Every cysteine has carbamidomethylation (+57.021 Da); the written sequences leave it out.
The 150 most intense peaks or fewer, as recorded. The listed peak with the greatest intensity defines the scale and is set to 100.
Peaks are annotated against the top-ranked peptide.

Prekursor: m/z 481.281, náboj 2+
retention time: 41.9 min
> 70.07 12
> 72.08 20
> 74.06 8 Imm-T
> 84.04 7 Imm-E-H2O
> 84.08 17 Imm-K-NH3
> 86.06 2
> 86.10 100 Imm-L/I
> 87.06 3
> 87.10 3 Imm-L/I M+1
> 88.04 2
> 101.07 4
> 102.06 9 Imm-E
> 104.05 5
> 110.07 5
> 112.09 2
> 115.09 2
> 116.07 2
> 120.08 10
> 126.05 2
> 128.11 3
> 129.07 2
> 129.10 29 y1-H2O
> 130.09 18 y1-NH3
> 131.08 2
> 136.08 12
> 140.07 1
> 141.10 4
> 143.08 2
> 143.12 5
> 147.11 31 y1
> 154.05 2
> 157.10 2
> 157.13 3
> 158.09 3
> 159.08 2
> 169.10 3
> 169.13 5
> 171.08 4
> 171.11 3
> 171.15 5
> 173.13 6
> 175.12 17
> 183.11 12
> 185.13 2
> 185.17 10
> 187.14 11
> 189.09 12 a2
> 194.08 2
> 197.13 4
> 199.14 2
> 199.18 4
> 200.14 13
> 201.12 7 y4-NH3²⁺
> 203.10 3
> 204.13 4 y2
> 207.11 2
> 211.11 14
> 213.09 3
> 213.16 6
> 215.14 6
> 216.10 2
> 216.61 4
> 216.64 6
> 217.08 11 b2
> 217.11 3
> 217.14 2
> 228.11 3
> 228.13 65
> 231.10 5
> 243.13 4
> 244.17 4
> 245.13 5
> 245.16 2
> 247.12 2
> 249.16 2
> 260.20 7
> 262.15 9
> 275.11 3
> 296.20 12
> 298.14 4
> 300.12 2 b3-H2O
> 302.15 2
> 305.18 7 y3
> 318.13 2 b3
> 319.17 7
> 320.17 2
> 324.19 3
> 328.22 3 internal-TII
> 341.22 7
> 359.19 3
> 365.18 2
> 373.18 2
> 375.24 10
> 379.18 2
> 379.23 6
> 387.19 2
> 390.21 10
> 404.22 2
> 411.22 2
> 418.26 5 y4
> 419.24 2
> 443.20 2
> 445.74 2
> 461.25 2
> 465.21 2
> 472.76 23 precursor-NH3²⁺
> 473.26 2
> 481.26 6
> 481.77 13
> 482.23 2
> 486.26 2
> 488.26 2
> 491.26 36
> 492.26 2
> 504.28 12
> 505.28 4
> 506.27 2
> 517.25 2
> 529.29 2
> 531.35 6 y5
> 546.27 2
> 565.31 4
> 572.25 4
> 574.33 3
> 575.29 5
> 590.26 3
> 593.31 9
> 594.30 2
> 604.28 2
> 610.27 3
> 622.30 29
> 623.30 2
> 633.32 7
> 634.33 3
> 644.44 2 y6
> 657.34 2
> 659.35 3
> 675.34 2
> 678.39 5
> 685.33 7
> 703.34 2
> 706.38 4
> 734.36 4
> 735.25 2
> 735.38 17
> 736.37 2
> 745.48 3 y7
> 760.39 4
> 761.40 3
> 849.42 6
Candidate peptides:
1) SETIIITGK, 90%
Calculated monoisotopic mass: 960.5492 Da; Intensity explained: 31%; Backbone bonds with an ion: 7 of 8; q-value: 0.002; From protein: Vigilin (Hdlbp, Q8VDJ3); Termini: one end was not made by the enzyme; Residues whose order the peaks leave open: S1-E2

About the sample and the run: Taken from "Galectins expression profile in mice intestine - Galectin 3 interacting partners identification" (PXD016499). organism=Mus musculus. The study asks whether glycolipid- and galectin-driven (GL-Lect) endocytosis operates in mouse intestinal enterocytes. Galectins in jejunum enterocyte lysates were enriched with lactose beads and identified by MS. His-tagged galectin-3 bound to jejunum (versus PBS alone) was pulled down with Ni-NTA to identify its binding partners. Experimental condition: strain: C57BL/6; material: jejunum enterocytes. Protein cleavage by trypsin. The method of fragmentation was HCD.